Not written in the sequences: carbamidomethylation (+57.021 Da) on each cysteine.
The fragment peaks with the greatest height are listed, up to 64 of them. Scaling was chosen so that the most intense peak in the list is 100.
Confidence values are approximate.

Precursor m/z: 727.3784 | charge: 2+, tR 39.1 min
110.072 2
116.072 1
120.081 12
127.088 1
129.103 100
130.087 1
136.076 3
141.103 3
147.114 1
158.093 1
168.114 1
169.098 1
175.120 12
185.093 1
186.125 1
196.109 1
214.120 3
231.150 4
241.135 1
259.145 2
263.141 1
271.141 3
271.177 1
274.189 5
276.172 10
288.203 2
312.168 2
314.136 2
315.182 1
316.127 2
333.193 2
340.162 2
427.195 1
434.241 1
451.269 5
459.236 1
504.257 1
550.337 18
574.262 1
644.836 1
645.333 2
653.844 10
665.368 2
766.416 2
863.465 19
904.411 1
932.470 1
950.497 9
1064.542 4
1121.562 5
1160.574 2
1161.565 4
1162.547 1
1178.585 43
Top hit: FKGGNSPTDVYLR (99%)
Elemental formula: C65H100N18O20
Precursor error: +4.2 ppm
Bond coverage: 12 of 12
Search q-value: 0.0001
Order not fixed by the main ion series: none
Marked peaks:
175.120  y1
288.203  y2
451.269  y3
550.337  y4
665.368  y5
766.416  y6
863.465  y7
950.497  y8
1064.542  y9
1121.562  y10
1178.585  y11
653.844  y12++
276.172  b2
333.193  b3
504.257  b5
158.093  y1-NH3
271.177  y2-NH3
434.241  y3-NH3
1160.574  y11-H2O
1161.565  y11-NH3
644.836  y12-H2O++
645.333  y12-NH3++
259.145  b2-NH3
315.182  b3-H2O
574.262  b6-NH3
185.093  int(SP)
186.125  int(KG)
263.141  int(VY)
314.136  int(PTD)
316.127  int(GGNS)
120.081  imm F
136.076  imm Y

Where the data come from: The study covers Candidatus Kuenenia stuttgartensis and Candidatus Brocadia sapporoensis. The peptides come from proteins digested with trypsin. The mass spectrometer used was Q Exactive, with HCD as the fragmentation method.